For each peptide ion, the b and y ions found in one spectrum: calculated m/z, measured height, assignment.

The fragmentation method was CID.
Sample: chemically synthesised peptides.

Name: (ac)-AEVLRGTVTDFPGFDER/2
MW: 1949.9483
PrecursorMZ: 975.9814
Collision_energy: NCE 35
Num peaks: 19
304.162 8 y2
611.351 5 b5
623.278 2 y5
642.299 1 y11(2+)
720.331 5 y6
766.891 2 b14(2+)
854.936 9 y15(2+)
867.400 72 y7
868.489 12 b8
919.458 1 y16(2+)
1083.474 4 y9
1084.563 100 b10
1231.632 8 b11
1283.590 2 y11
1340.612 3 y12
1385.706 2 b13
1532.774 2 b14
1647.801 29 b15
1776.844 3 b16

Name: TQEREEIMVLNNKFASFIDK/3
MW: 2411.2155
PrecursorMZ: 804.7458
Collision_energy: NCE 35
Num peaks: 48
262.140 16 y2
322.654 4 b5(2+)
340.684 1 y6(2+)
375.224 9 y3
387.175 2 b6(2+)
414.219 1 y7(2+)
443.717 5 b7(2+)
478.266 6 y8(2+)
509.237 17 b8(2+)
515.257 5 b4
522.292 11 y4
535.287 7 y9(2+)
558.771 20 b9(2+)
592.309 13 y10(2+)
609.324 24 y5
644.300 5 b5
648.851 22 y11(2+)
672.335 8 b11(2+)
680.361 39 y6
698.385 11 y12(2+)
729.356 6 b12(2+)
763.905 12 y13(2+)
773.342 31 b6
793.404 45 b13(2+)
820.447 5 y14(2+)
827.430 83 y7
866.938 12 b14(2+)
884.969 3 y15(2+)
886.427 54 b7
902.457 15 b15(2+)
945.973 10 b16(2+)
949.490 4 y16(2+)
955.525 22 y8
1017.467 72 b8
1019.507 19 b17(2+)
1027.541 7 y17(2+)
1069.568 22 y9
1076.049 21 b18(2+)
1092.062 2 y18(2+)
1116.535 100 b9
1133.562 92 b19(2+)
1183.611 37 y10
1229.620 55 b10
1296.695 17 y11
1343.662 19 b11
1395.763 4 y12
1457.705 12 b12
1526.804 1 y13

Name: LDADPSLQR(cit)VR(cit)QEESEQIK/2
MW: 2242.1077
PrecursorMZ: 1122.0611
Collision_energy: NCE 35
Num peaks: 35
388.255 5 y3
415.182 1 b4
512.235 1 b5
517.298 1 y4
599.267 2 b6
604.330 9 y5
712.351 15 b7
733.373 12 y6
766.389 2 y12(2+)
820.400 3 b14(2+)
822.931 1 y13(2+)
840.410 12 b8
862.415 20 y7
863.916 1 b15(2+)
914.974 100 y15(2+)
972.487 14 y16(2+)
990.474 31 y8
992.466 5 b17(2+)
997.495 8 b9
1008.006 6 y17(2+)
1049.008 11 b18(2+)
1096.563 21 b10
1147.559 31 y9
1246.627 14 y10
1253.648 9 b11
1381.707 4 b12
1403.713 12 y11
1510.750 4 b13
1531.771 10 y12
1639.792 6 b14
1644.855 4 y13
1726.824 1 b15
1828.940 2 y15
1855.867 2 b16
1983.925 1 b17

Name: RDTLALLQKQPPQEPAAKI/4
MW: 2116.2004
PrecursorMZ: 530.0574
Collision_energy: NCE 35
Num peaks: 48
187.095 1 b3(2+)
250.166 23 y5(2+)
260.197 5 y2
279.156 1 b5(2+)
314.687 2 y6(2+)
331.234 2 y3
335.698 11 b6(2+)
378.716 4 y7(2+)
389.900 2 b10(3+)
392.240 44 b7(2+)
402.271 4 y4
422.251 5 b11(3+)
427.243 2 y8(2+)
445.586 5 y12(3+)
454.602 4 b12(3+)
456.269 5 b8(2+)
475.769 19 y9(2+)
483.280 19 y13(3+)
486.267 4 b4
497.288 38 b13(3+)
499.324 100 y5
520.317 15 b9(2+)
520.975 21 y14(3+)
539.798 2 y10(2+)
540.302 53 b14(3+)
557.304 21 b5
572.653 1 b15(3+)
584.346 59 b10(2+)
596.332 5 b16(3+)
603.846 17 y11(2+)
620.011 10 b17(3+)
628.366 13 y6
632.872 7 b11(2+)
662.709 10 b18(3+)
667.875 59 y12(2+)
670.388 50 b6
681.399 2 b12(2+)
724.417 20 y13(2+)
745.428 18 b13(2+)
756.425 1 y7
780.959 3 y14(2+)
783.472 9 b7
809.949 41 b14(2+)
816.478 1 y15(2+)
853.478 1 y8
911.531 5 b8
929.513 6 b17(2+)
1039.626 3 b9

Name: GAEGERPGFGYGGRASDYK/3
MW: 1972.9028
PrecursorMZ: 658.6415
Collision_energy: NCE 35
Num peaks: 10
292.140 3 y5(2+)
310.176 23 y2
600.274 1 b6
610.788 1 y11(2+)
687.826 1 y13(2+)
765.876 2 y14(2+)
832.874 100 b17(2+)
858.908 5 y16(2+)
914.406 10 b18(2+)
923.429 3 y17(2+)

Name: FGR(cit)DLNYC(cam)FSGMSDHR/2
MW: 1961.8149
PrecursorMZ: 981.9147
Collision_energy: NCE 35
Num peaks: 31
312.178 69 y2
362.182 3 b3
427.205 6 y3
477.209 5 b4
514.237 20 y4
590.293 3 b5
631.269 3 b10(2+)
645.277 8 y5
687.272 22 y11(2+)
702.299 50 y6
704.336 5 b6
743.814 27 y12(2+)
768.816 1 b13(2+)
789.331 68 y7
801.327 95 y13(2+)
867.400 9 b7
879.870 8 y14(2+)
908.380 8 y15(2+)
936.399 61 y8
1027.430 5 b8
1096.430 100 y9
1174.499 4 b9
1259.493 76 y10
1261.531 8 b10
1373.536 83 y11
1449.593 6 b12
1486.620 45 y12
1536.625 1 b13
1601.647 64 y13
1651.652 30 b14
1788.710 15 b15

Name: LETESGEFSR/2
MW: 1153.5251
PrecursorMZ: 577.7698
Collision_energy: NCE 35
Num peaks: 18
243.134 31 b2
262.151 5 y2
344.182 7 b3
409.219 10 y3
456.707 15 y8(2+)
473.224 8 b4
521.228 2 y9(2+)
538.262 5 y4
560.256 31 b5
595.283 22 y5
617.278 2 b6
682.315 35 y6
746.320 4 b7
811.358 18 y7
893.389 3 b8
912.406 100 y8
980.421 1 b9
1041.448 3 y9

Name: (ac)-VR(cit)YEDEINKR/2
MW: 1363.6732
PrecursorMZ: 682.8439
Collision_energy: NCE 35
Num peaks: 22
299.171 6 b2
303.214 2 y2
387.709 2 y6(2+)
417.257 11 y3
418.177 2 b6(2+)
452.230 1 y7(2+)
462.235 4 b3
530.341 10 y4
531.741 3 b8(2+)
533.762 100 y8(2+)
591.277 6 b4
612.304 25 y9(2+)
659.383 35 y5
706.304 2 b5
774.410 21 y6
835.347 3 b6
903.453 25 y7
948.431 3 b7
1062.474 3 b8
1066.516 60 y8
1190.569 1 b9
1223.601 1 y9

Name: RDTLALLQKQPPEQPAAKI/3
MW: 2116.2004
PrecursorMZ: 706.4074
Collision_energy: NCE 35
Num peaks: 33
260.197 3 y2
272.135 1 b2
331.234 2 y3
392.240 3 b7(2+)
427.243 2 y8(2+)
475.769 15 y9(2+)
486.267 2 b4
499.324 23 y5
520.317 2 b9(2+)
539.798 1 y10(2+)
557.304 10 b5
584.346 78 b10(2+)
603.846 6 y11(2+)
632.872 8 b11(2+)
670.388 26 b6
724.417 1 y13(2+)
745.920 4 b13(2+)
756.425 2 y7
780.959 1 y14(2+)
783.472 29 b7
809.949 32 b14(2+)
853.478 10 y8
858.476 1 b15(2+)
893.994 16 b16(2+)
911.531 39 b8
923.543 2 y17(2+)
929.513 54 b17(2+)
950.531 100 y9
993.560 6 b18(2+)
1039.626 32 b9
1078.589 10 y10
1167.684 9 b10
1206.684 3 y11